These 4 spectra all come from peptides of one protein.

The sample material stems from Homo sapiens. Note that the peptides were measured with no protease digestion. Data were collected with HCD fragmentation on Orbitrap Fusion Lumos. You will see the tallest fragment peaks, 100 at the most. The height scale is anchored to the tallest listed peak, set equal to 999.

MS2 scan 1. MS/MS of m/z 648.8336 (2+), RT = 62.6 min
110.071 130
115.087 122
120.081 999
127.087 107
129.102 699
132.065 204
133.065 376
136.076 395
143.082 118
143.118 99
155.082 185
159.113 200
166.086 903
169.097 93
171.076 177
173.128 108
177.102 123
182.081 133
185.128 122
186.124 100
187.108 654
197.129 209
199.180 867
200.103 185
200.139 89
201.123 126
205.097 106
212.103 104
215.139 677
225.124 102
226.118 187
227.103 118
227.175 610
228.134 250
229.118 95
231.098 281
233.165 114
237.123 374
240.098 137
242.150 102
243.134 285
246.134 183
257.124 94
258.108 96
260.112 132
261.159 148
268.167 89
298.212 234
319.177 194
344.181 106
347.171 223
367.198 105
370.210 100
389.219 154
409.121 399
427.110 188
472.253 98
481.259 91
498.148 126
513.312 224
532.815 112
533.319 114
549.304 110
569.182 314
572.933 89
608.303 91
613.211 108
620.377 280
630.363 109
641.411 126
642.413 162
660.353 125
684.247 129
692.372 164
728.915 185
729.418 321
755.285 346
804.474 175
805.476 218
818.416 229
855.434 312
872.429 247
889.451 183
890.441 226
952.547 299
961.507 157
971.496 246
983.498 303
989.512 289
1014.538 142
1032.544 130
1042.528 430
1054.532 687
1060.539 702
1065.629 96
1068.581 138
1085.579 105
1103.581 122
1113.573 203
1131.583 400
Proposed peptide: ELAQYREVAAF
Confidence in the match: high, 99%
Labelled peaks:
imm. F 120.081
y1 166.086
b9 1060.539
y9 1054.532
a2 215.139
b9-H2O 1042.528
b10 1131.583
imm. Y 136.076
y2 237.123
y7 855.434
y8 983.498
b8 989.512
b2 243.134
b7-H2O 872.429
b8-H2O 971.496
b7 890.441
b10-H2O 1113.573
y6 692.372
a8 961.507
y4-H2O 389.219
a9 1032.544
a10 1103.581
b2-H2O 225.124
internal VAA 242.150

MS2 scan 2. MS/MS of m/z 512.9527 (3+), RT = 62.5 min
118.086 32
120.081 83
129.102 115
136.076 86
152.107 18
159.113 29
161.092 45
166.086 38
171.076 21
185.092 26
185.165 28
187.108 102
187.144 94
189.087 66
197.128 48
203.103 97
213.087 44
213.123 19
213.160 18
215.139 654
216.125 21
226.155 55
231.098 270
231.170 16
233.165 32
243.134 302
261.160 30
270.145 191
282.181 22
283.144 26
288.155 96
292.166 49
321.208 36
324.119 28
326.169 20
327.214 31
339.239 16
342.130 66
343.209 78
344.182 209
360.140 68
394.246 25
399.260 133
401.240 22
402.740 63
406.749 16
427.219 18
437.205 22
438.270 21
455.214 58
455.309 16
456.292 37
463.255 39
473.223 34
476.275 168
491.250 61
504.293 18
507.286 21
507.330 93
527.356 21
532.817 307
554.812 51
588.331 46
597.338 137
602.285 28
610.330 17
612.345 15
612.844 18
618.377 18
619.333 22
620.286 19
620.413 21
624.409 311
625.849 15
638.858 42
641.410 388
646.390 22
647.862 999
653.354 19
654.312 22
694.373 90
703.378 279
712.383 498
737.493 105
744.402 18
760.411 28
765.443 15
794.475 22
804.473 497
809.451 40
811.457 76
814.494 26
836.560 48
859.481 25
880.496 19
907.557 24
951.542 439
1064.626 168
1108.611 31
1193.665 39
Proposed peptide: LETELFYKGIRPA
Confidence in the match: high, 99%
Labelled peaks:
y11++ 647.862
a2 215.139
y12++ 712.383
y7 804.473
y8 951.542
y6 641.410
y9++ 532.817
b2 243.134
y12-H2O++ 703.378
internal ET 231.098
b3 344.182
y9 1064.626
y8++ 476.275
y10++ 597.338
y2 187.108
internal ET-CO 203.103
imm. Y 136.076
imm. F 120.081
y3 343.209
internal ETE 360.140
internal ETE-H2O 342.130
y7++ 402.740
internal TELF 491.250
b4-H2O 455.214
internal YK 292.166
y10-H2O++ 588.331
internal ET-H2O 213.087
y11-H2O++ 638.858
y10 1193.665
y4 456.292
y6++ 321.208
b4 473.223
internal LF-CO 233.165
internal GIR 327.214
internal LF 261.160
b3-H2O 326.169
internal KGIR 455.309
Looks chimeric with: TSVLPKPALV, charge 2, m/z 512.82; its peaks: y1 118.086, b2 189.087, y2 231.170, b3 288.155, y4 399.260, b4 401.240, y5 527.356, y6 624.409, y7 737.493, b8 794.475, y8 836.560, b9 907.557

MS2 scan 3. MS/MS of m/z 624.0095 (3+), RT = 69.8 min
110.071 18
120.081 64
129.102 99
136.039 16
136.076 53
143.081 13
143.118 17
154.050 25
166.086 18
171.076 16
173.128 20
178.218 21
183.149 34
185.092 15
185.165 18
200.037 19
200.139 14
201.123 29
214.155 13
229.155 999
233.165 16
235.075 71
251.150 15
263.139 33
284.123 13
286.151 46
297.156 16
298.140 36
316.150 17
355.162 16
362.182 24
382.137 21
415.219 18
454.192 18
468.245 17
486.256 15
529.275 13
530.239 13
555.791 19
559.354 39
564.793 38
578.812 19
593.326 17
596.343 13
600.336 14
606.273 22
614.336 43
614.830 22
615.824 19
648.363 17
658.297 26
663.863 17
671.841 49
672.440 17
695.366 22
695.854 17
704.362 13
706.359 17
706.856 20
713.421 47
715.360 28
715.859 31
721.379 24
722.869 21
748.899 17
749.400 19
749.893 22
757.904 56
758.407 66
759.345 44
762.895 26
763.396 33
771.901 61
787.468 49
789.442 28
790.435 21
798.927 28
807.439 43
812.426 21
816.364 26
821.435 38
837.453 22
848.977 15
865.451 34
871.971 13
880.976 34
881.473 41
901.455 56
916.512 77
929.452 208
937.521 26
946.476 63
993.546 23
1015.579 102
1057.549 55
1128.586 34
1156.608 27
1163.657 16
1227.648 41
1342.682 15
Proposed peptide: REPM(ox)QTGIKAVDSLVPI
Confidence in the match: high, 99%
Labelled peaks:
y2 229.155
b8 929.452
b14++ 771.901
a8 901.455
b9 1057.549
b12++ 671.841
b2 286.151
b6 759.345
b11++ 614.336
b11 1227.648
b10++ 564.793
b15++ 821.435
internal DSL-H2O 298.140
b10 1128.586
b8-CH4SO 865.451
b14-NH3++ 763.396
b13++ isotope 715.859
internal SL 201.123
b13++ 715.360
b14-H2O++ 762.895
b7 816.364
b5 658.297
b9-CH4SO 993.546
b15-H2O++ 812.426
b13-H2O++ isotope 706.856
internal SL-CO 173.128
b10-H2O++ 555.791
internal VDSL 415.219
b13-H2O++ 706.359
internal DSL 316.150
b11-CH4SO 1163.657
b12 1342.682
internal KA 200.139
b4 530.239
b9++ 529.275

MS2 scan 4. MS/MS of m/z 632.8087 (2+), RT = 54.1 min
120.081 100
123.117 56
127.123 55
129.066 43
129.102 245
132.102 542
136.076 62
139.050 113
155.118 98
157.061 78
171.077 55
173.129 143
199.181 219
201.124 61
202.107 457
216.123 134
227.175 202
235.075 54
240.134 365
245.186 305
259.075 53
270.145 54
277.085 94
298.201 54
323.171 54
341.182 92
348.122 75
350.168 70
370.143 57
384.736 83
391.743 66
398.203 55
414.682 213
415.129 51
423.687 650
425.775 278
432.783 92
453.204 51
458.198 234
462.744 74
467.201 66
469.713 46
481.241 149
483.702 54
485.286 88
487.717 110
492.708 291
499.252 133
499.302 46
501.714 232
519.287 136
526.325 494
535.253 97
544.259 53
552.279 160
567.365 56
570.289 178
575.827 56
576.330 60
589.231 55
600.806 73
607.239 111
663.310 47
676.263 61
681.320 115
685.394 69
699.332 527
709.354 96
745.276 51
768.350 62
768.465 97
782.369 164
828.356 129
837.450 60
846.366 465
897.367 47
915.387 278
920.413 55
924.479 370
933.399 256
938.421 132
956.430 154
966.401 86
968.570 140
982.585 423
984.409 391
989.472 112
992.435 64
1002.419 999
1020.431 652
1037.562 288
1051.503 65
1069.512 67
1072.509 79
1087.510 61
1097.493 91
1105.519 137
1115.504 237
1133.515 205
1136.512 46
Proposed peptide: (pyro)-QKTGTAEM(ox)SSIL
Confidence in the match: high, 99%
Labelled peaks:
b10-H2O 1002.419
b10 1020.431
b8++ 423.687
y1 132.102
b7 699.332
b8 846.366
b2 240.134
y2 245.186
b9-H2O 915.387
b9 933.399
b11-H2O 1115.504
b9-H2O++ 458.198
b10-H2O++ 501.714
b8-H2O++ 414.682
b11 1133.515
y2-H2O 227.175
b6 570.289
b8-CH4SO 782.369
b6-H2O 552.279
b10-CH4SO 956.430
b5-H2O 481.241
internal SI-CO 173.129
a11 1105.519
b5 499.252
b8-H2O 828.356
b7-H2O 681.320
internal EM(ox) 277.085
b3 341.182
internal AEM(ox) 348.122
parent-CH4SO++ 600.806
b7++ 350.168
b11-CH4SO 1069.512
b9++ 467.201
a10 992.435
internal SI 201.124
b4 398.203
internal M(ox)S 235.075
b3-H2O 323.171
internal EM(ox)-H2O 259.075

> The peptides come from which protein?
ATP synthase F(1) complex subunit alpha, mitochondrial (ATP5F1A, P25705).

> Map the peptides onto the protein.
QKTGTAEMSSIL (44-55), REPMQTGIKAVDSLVPI (186-202), LETELFYKGIRPA (395-407), ELAQYREVAAF (436-446).

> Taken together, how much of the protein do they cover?
Sequence coverage is 10% (53 of 553 residues).